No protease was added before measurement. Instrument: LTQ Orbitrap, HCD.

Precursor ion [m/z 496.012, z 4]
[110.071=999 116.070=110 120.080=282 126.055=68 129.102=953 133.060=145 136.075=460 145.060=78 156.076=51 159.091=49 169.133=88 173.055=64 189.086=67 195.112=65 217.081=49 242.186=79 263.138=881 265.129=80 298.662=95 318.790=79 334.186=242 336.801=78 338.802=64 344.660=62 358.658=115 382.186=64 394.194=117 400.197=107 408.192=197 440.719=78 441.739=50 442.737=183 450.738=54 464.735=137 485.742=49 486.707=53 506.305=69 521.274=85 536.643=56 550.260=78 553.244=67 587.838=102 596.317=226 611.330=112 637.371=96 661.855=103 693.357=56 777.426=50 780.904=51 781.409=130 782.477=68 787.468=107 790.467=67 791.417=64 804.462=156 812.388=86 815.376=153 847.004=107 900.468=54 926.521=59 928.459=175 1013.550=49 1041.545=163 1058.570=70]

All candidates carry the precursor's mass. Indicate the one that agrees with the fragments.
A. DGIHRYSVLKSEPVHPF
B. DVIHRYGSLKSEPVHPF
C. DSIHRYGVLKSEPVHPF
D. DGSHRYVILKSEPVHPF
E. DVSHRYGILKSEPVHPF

Candidate D: DGSHRYVILKSEPVHPF. b and y ions matched to peaks: 12 for A, 11 for B, 11 for C, 16 for D and 13 for E.

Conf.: 99%
Peak labels: 110.071: imm(H), 263.138: y2+, 136.075: imm(Y), 120.080: imm(F), 334.186: int. PVH, 596.317: y5+, 408.192: b7++, 928.459: b8+, 1041.545: b9+, 815.376: b7+, 464.735: b8++, 358.658: b6++, 400.197: y3+, 298.662: y5++, 812.388: y7+, 521.274: b9++, 242.186: int. LK, 145.060: a2+, 189.086: int. SE-CO, 553.244: b5+, 382.186: y3-H2O+, 791.417: b14++, 173.055: b2+, 693.357: b12++, 900.468: a8+, 1013.550: a9+, 217.081: int. SE